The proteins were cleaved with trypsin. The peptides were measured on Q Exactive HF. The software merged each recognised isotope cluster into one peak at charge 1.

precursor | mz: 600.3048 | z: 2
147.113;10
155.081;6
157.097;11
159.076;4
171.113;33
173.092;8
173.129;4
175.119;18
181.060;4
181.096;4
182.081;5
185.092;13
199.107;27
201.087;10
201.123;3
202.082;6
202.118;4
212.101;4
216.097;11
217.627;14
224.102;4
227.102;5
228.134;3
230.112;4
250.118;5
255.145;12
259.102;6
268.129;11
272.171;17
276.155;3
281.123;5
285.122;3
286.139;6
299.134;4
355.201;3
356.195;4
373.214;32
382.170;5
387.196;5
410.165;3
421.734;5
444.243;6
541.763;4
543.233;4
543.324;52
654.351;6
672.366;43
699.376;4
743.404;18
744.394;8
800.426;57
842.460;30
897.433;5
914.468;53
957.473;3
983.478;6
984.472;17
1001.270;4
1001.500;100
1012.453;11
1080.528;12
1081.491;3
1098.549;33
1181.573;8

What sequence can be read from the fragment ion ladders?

Precursor: m/z 600.3048; charge: 2+; neutral mass: 1198.595 Da.

Series: y; read from: C-terminus; start: water plus a proton (19.018):
y1 175.119: +156.101 = R
y2 272.171: +97.052 = P
y? 543.324: +271.153 = a gap of unknown composition
y? 672.366: +129.042 = E
y? 743.404: +71.038 = A
y? 800.426: +57.022 = G
y? 914.468: +114.042 = N
y? 1001.500: +87.032 = S
y? 1098.549: +97.049 = P
Last y ion to whole peptide (MH+): 101.05 = T

b ladder (N-terminus first), start = proton (1.007):
b2 199.107: +198.100 = a gap, perhaps P + T
b3 286.139: +87.032 = S

The steps fix TPSNGAE[271.153 Da]PR, where a mass stands for residues that they leave open.

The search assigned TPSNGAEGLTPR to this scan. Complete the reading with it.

- GLT: calculated 271.153, observed 271.153
The whole peptide comes to 1198.594 Da, against 1198.595 measured.

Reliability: 0.99
Fragment annotation: {"y1": 175.119, "y2": 272.171, "y5": 543.324, "y6": 672.366, "y7": 743.404, "y8": 800.426, "y9": 914.468, "y10": 1001.500, "y11": 1098.549, "b2": 199.107, "b3": 286.139, "y2-NH3": 255.145, "y3-NH3": 356.195, "y6-H2O": 654.351, "y9-NH3": 897.433, "y10-NH3": 984.472, "b2-H2O": 181.096, "b3-H2O": 268.129, "b4-H2O": 382.170, "a2": 171.113, "internal-PS-CO": 157.097, "internal-AE-CO": 173.092, "internal-PS": 185.092, "internal-AE": 201.087, "internal-SN": 202.082, "internal-SNG": 259.102, "internal-PSN-H2O": 281.123, "internal-PSN": 299.134}